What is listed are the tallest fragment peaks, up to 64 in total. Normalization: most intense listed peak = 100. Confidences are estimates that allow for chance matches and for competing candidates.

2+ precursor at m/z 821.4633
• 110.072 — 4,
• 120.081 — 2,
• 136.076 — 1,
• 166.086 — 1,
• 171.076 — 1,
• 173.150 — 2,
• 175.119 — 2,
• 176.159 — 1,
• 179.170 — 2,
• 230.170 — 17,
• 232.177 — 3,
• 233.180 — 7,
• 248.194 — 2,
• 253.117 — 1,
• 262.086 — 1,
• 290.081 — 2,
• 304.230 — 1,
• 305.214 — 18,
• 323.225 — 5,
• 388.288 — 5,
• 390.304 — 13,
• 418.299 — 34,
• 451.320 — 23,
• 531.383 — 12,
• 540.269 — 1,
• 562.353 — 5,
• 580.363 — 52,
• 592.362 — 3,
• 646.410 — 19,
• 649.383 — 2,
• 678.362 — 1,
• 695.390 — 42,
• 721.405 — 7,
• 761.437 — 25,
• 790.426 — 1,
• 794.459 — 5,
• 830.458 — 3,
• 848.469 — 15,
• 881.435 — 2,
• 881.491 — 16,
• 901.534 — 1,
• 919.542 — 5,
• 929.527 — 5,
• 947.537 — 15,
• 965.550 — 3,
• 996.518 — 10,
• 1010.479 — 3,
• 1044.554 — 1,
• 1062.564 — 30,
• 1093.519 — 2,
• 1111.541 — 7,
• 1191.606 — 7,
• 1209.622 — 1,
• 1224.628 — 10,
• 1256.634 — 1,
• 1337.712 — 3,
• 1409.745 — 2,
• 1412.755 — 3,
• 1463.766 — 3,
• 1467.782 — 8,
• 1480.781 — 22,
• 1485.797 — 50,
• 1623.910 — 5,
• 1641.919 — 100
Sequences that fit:
  (tmtpro)-ILDDSVN(deam)EK(tmtpro) (confident)
PTMs: a TMTpro tag on the N-terminus, deamidation on N7 and a TMTpro tag on K9
Precursor error: +0.1 ppm
Backbone bonds with an ion: 8 of 8
Taxon: Python bivittatus
Neutral mass: 1640.912 Da
Order not shown by the fragments: none
Fragment matches:
• 110.072 — 4 [n/a],
• 120.081 — 2 [n/a],
• 136.076 — 1 [n/a],
• 166.086 — 1 [n/a],
• 171.076 — 1 [n/a],
• 173.150 — 2 [n/a],
• 175.119 — 2 [n/a],
• 176.159 — 1 [n/a],
• 179.170 — 2 [n/a],
• 230.170 — 17 [n/a],
• 232.177 — 3 [n/a],
• 233.180 — 7 [n/a],
• 248.194 — 2 [n/a],
• 253.117 — 1 [n/a],
• 262.086 — 1 [n/a],
• 290.081 — 2 [n/a],
• 304.230 — 1 [n/a],
• 305.214 — 18 [whole tag],
• 323.225 — 5 [n/a],
• 388.288 — 5 [n/a],
• 390.304 — 13 [a1],
• 418.299 — 34 [b1],
• 451.320 — 23 [y1],
• 531.383 — 12 [b2],
• 540.269 — 1 [n/a],
• 562.353 — 5 [y2-H2O],
• 580.363 — 52 [y2],
• 592.362 — 3 [n/a],
• 646.410 — 19 [b3],
• 649.383 — 2 [n/a],
• 678.362 — 1 [y3-NH3],
• 695.390 — 42 [y3],
• 721.405 — 7 [n/a],
• 761.437 — 25 [b4],
• 790.426 — 1 [n/a],
• 794.459 — 5 [y4],
• 830.458 — 3 [b5-H2O],
• 848.469 — 15 [b5],
• 881.435 — 2 [n/a],
• 881.491 — 16 [y5],
• 901.534 — 1 [n/a],
• 919.542 — 5 [a6],
• 929.527 — 5 [b6-H2O],
• 947.537 — 15 [b6],
• 965.550 — 3 [n/a],
• 996.518 — 10 [y6],
• 1010.479 — 3 [n/a],
• 1044.554 — 1 [b7-H2O],
• 1062.564 — 30 [b7],
• 1093.519 — 2 [n/a],
• 1111.541 — 7 [y7],
• 1191.606 — 7 [b8],
• 1209.622 — 1 [n/a],
• 1224.628 — 10 [y8],
• 1256.634 — 1 [n/a],
• 1337.712 — 3 [n/a],
• 1409.745 — 2 [n/a],
• 1412.755 — 3 [n/a],
• 1463.766 — 3 [n/a],
• 1467.782 — 8 [n/a],
• 1480.781 — 22 [n/a],
• 1485.797 — 50 [n/a],
• 1623.910 — 5 [n/a],
• 1641.919 — 100 [prec]

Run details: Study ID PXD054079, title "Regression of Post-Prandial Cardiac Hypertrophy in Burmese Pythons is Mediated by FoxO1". The sample derives from Python bivittatus. Experimental condition: material: heart ventricle tissue; mixed: pooled feeding timepoints (TMT multiplex). The proteins were cleaved with trypsin. Measured on Q Exactive HF-X. Note that fragments of known charge are reported as if singly charged.